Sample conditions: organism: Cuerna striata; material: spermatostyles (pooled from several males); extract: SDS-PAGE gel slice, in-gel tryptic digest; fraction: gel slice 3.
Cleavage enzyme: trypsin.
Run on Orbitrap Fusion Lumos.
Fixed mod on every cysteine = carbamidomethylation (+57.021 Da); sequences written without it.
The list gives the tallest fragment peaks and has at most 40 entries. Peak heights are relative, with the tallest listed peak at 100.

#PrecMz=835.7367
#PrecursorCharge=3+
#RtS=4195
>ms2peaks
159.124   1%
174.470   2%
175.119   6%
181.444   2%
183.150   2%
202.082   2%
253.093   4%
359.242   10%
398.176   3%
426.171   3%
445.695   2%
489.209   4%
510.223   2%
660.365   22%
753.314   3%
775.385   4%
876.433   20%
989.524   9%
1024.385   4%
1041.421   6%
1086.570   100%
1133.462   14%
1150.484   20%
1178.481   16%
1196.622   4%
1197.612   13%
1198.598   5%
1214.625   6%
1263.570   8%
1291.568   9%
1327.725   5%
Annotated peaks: y_1 at 175.119; y_3 at 359.242; y_6 at 660.365; y_7 at 775.385; y_8 at 876.433; y_9 at 989.524; y_10 at 1086.570; y_11 at 1214.625; y_12 at 1327.725; b_2 at 202.082; b_4 at 426.171; b_10 at 1041.421; b_11 at 1178.481; b_12 at 1291.568; y_11-H2O at 1196.622; y_11-NH3 at 1197.612; b_10-NH3 at 1024.385; a_4 at 398.176; a_11 at 1150.484; a_12 at 1263.570; int. HD at 253.093
Ranking:
- NSSHDKDAADHLQPLTDSVDAIR | 0.99
Chemical formula: C103H165N33O40; Monoisotopic mass: 2504.1892 Da; Share of listed intensity explained: 88%; Bond coverage: 12 of 22